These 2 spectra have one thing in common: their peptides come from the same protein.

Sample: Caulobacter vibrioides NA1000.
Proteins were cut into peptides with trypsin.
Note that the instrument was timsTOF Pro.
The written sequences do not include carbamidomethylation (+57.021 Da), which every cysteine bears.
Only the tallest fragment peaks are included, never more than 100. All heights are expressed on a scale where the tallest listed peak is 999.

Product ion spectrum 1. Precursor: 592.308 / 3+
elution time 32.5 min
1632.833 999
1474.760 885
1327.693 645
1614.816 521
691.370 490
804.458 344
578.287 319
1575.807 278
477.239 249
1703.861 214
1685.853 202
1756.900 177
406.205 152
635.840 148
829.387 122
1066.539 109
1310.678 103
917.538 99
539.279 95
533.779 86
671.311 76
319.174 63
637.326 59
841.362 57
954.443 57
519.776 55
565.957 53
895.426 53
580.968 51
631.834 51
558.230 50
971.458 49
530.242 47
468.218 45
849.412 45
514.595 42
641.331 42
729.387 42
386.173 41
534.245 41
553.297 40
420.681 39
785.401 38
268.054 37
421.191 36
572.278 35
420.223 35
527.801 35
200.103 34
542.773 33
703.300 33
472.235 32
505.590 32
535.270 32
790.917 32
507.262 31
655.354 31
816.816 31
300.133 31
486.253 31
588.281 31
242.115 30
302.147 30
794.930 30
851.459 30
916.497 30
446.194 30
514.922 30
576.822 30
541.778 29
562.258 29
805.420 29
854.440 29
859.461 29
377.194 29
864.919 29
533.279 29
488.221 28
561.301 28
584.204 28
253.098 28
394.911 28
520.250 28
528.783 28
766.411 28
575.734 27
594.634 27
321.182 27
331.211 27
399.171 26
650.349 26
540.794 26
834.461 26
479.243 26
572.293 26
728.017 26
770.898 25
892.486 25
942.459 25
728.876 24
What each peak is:
200.103,b(3)
302.147,y(3)-NH3
319.174,y(3)
406.205,y(4)
420.681,b(9)-H2O^2
477.239,y(5)
527.801,y(10)^2
542.773,b(11)^2
578.287,y(6)
588.281,b(7)-H2O
635.840,y(12)^2
655.354,y(13)-H2O^2
691.370,y(7)
703.300,b(8)-H2O
728.876,b(15)^2
804.458,y(8)
917.538,y(9)
971.458,b(10)
1066.539,b(11)-H2O
1310.678,y(13)-NH3
1327.693,y(13)
1474.760,y(14)
1575.807,y(15)
1614.816,y(16)-H2O
1632.833,y(16)
1685.853,y(17)-H2O
1703.861,y(17)
Call: AAGTFGTDHLLLTASGSR 0.99

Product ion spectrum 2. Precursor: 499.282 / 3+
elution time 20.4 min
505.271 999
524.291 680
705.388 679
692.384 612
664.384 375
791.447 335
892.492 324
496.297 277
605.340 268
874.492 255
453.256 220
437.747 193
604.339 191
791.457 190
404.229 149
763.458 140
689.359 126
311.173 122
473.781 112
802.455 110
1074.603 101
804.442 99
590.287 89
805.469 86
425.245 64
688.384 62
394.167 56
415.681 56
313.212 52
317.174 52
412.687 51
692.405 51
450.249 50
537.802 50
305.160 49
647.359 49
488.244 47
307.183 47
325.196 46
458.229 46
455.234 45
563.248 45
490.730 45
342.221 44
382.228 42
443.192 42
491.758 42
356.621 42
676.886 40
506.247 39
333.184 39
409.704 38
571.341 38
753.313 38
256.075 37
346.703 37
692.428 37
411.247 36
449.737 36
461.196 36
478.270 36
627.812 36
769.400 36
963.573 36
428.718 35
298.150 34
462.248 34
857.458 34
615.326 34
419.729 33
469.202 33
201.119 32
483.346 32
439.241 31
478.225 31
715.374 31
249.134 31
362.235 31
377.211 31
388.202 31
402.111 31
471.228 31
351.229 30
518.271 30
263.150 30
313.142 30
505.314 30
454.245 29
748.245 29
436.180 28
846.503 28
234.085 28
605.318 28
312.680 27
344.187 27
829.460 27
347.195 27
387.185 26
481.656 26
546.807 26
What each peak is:
307.183,b(3)-H2O
311.173,b(6)^2
325.196,b(3)
333.184,y(3)
344.187,y(7)-H2O^2
404.229,y(4)
437.747,b(9)-H2O^2
453.256,b(4)
478.270,y(10)-NH3^2
488.244,y(5)-NH3
496.297,a(5)
505.271,y(5)
524.291,b(5)
537.802,b(11)-H2O^2
546.807,b(11)^2
604.339,y(6)
664.384,a(7)
692.384,b(7)
705.388,y(7)
763.458,a(8)
791.447,b(8)
804.442,y(8)
874.492,b(9)-H2O
892.492,b(9)
1074.603,b(11)-H2O
Call: RPAQAPAVTVTAGTR 0.99

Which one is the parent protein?
Iron-regulated outer membrane virulence protein (CCNA_01196, A0A0H3C8V7).

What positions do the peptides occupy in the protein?
AAGTFGTDHLLLTASGSR (162-179), RPAQAPAVTVTAGTR (558-572).

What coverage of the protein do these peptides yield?
Coverage 5% (33/659 residues).